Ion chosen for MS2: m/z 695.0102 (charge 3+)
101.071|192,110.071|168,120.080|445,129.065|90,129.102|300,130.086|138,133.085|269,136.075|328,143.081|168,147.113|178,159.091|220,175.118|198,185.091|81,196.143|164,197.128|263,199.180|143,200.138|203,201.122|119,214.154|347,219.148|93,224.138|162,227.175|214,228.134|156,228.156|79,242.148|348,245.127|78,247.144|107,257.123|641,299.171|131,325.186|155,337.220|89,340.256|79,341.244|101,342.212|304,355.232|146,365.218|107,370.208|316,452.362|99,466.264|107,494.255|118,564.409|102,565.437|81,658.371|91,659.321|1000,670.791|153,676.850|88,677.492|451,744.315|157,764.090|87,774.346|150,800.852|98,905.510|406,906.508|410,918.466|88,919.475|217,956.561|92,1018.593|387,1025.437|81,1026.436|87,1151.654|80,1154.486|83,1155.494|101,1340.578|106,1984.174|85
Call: QLLQLFWENHDPAQGMR
ID confidence: 99%
Mods: none
Elemental formula: C93H139N27O26S
Theoretical neutral mass: 2082.0105 Da
Precursor error: -0.8 ppm
Cleavages seen: 10 of 16
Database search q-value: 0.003
Observed mass: 2082.009 Da
Explained peaks:
101.071|192 a1,110.071|168 immonium H,120.080|445 immonium F,129.065|90 n/a,129.102|300 n/a,130.086|138 n/a,133.085|269 n/a,136.075|328 n/a,143.081|168 n/a,147.113|178 n/a,159.091|220 immonium W,175.118|198 y1,185.091|81 n/a,196.143|164 n/a,197.128|263 n/a,199.180|143 n/a,200.138|203 n/a,201.122|119 n/a,214.154|347 a2,219.148|93 n/a,224.138|162 b2-H2O,227.175|214 n/a,228.134|156 n/a,228.156|79 n/a,242.148|348 b2,245.127|78 n/a,247.144|107 n/a,257.123|641 AQG internal,299.171|131 n/a,325.186|155 n/a,337.220|89 b3-H2O,340.256|79 n/a,341.244|101 n/a,342.212|304 n/a,355.232|146 b3,365.218|107 n/a,370.208|316 n/a,452.362|99 n/a,466.264|107 b4-NH3,494.255|118 n/a,564.409|102 n/a,565.437|81 n/a,658.371|91 n/a,659.321|1000 y6,670.791|153 y11 2+,676.850|88 n/a,677.492|451 n/a,744.315|157 y12 2+,764.090|87 n/a,774.346|150 y7,800.852|98 y13 2+,905.510|406 n/a,906.508|410 n/a,918.466|88 n/a,919.475|217 n/a,956.561|92 n/a,1018.593|387 n/a,1025.437|81 y9,1026.436|87 y9 13C,1151.654|80 n/a,1154.486|83 y10,1155.494|101 y10 13C,1340.578|106 y11,1984.174|85 n/a

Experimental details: Peptides were generated by digestion with trypsin. The spectra were recorded on Q Exactive HF-X.